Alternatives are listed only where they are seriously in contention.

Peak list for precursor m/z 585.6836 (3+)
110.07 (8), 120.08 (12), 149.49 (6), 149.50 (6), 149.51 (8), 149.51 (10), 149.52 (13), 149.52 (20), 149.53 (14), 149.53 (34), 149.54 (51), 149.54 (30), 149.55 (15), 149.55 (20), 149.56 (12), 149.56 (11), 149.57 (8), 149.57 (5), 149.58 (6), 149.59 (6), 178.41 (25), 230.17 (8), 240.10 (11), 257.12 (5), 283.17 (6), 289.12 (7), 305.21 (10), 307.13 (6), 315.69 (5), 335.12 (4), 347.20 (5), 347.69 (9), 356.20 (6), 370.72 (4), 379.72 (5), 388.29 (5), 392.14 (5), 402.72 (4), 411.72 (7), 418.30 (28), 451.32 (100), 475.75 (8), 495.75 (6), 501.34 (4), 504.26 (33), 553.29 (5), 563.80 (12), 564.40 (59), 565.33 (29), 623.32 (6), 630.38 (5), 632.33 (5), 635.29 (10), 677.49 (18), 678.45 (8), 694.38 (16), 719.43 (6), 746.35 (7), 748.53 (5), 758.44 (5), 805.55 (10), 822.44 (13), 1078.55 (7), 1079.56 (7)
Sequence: (tmtpro)-LM(ox)EQQGALLK(tmtpro)
Certainty: 0.99
Competing matches: none close
PTMs: a TMTpro tag on the N-terminus, oxidation on M2 and a TMTpro tag on K10; Matched intensity: 38%; Backbone bonds with an ion: 9 of 9; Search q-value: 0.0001; Protein match: Outer dense fiber protein 2 (ODF2, Q5BJF6); Measured neutral mass: 1754.029 Da; Order taken from the database: none
Fragment ions:
- 451.32: y1
- 564.40: y2
- 565.33: b2
- 418.30: b1
- 677.49: y3
- 694.38: b3
- 822.44: b4
- 805.55: y5
- 305.21: cleaved tag
- 1079.56: b7+i
- 1078.55: b7
- 758.44: b4-CH4SO
- 630.38: b3-CH4SO
- 257.12: QGA internal
- 748.53: y4
- 501.34: b2-CH4SO

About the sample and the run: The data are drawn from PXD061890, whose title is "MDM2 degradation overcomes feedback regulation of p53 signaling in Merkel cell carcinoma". Species sampled: Homo sapiens. Cleaved with trypsin. Setup: Orbitrap Fusion Lumos, HCD.